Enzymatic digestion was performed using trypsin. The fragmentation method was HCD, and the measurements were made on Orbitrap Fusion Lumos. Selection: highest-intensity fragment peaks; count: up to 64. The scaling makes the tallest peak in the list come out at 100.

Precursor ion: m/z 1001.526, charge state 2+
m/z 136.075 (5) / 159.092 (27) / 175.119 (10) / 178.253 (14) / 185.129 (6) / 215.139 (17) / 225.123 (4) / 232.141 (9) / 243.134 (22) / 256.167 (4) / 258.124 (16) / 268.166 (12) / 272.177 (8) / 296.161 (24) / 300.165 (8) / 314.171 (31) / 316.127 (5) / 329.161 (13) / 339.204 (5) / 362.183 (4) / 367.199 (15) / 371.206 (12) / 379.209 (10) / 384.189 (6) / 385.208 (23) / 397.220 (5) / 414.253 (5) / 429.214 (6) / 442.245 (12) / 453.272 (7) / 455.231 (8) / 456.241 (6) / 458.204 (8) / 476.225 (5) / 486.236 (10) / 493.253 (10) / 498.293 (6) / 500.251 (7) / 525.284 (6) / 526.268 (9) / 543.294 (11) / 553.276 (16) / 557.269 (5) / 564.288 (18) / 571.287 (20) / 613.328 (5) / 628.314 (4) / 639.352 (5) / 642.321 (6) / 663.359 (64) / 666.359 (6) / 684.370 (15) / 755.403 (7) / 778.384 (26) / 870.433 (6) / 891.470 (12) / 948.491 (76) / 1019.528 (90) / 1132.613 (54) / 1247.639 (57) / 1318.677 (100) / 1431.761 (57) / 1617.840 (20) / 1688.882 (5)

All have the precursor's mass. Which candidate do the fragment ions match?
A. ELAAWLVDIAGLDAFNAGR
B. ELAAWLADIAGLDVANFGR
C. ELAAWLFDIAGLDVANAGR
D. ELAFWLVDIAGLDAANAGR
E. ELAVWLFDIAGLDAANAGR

ELAAWLADIAGLDVANFGR (B).

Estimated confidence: high
Fragment assignments: Imm-W (159.092), y1 (175.119), int. LA (185.129), a2 (215.139), b2-H2O (225.123), y2 (232.141), b2 (243.134), int. LAA (256.167), int. AW (258.124), b3-H2O (296.161), b3 (314.171), int. AAW (329.161), y3-NH3 (362.183), b4-H2O (367.199), int. AWL (371.206), y3 (379.209), b4 (385.208), int. LAAW (442.245), y4-NH3 (476.225), int. WLAD (486.236), y4 (493.253), a5 (543.294), b5-H2O (553.276), y5 (564.288), b5 (571.287), y6 (663.359), b6-H2O (666.359), b6 (684.370), b7 (755.403), y7 (778.384), b8 (870.433), y8 (891.470), y9 (948.491), y10 (1019.528), y11 (1132.613), y12 (1247.639), y13 (1318.677), y14 (1431.761), y15 (1617.840), y16 (1688.882)